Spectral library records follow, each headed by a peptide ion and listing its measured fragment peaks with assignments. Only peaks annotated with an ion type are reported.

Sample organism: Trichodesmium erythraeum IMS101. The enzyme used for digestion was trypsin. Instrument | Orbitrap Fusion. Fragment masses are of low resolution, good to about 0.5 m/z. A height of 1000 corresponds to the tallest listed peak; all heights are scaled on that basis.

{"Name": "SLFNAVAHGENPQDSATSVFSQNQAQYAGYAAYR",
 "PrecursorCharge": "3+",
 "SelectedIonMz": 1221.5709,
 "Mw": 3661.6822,
 "masses": [175.17,201.09,338.21,409.17,480.21,515.18,533.28,643.35,700.30,701.32,771.34,772.33,934.38,1026.46,1045.41,1062.44,1063.46,1133.48,1134.49,1140.49,1261.53,1262.54,1375.60,1573.64,1590.68,1591.65,1737.83],
 "heights": [219,173,264,248,263,216,139,233,649,342,1000,376,428,327,200,829,287,550,500,612,380,180,408,205,312,233,140],
 "ann": ["y1","b2","y2","y3","y4","b5-H2O","b5","y5","y6","y6 isotope","y7","y7 isotope","y8","b10","y9-NH3","y9","y9 isotope","y10","y10 isotope","b11","y11","y11 isotope","y12","y14-NH3","y14","y14 isotope","y15"]}
Match probability: 99%

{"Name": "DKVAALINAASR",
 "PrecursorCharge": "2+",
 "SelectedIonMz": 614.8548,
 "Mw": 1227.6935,
 "masses": [175.07,226.19,244.13,325.14,333.25,343.18,414.20,443.83,457.25,501.23,518.23,598.27,631.28,632.26,744.37,745.34,815.41,816.38,886.46,887.43,985.56,986.45],
 "heights": [124,329,135,120,43,180,78,58,51,44,117,55,239,95,335,137,415,205,1000,503,555,230],
 "ann": ["y1","b2-H2O","b2","b3-H2O","y3","b3","b4","y9++","a5","y5-NH3","y5","b6","y6","y6 isotope","y7","y7 isotope","y8","y8 isotope","y9","y9 isotope","y10","y10 isotope"]}
Match probability: 99%

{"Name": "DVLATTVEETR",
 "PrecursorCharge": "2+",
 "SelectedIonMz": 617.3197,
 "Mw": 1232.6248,
 "masses": [157.16,175.15,187.10,215.12,259.09,276.11,328.15,399.27,405.21,409.21,500.26,534.20,633.29,634.24,734.32,735.32,818.38,835.40,836.34,906.38,1019.50,1020.46],
 "heights": [77,126,801,653,83,247,266,69,143,68,68,239,377,107,492,185,65,1000,319,829,351,164],
 "ann": ["y1-H2O","y1","a2","b2","y2-NH3","y2","b3","b4","y3","y7-H2O++","b5","y4","y5","y5 isotope","y6","y6 isotope","y7-NH3","y7","y7 isotope","y8","y9","y9 isotope"]}
Match probability: 99%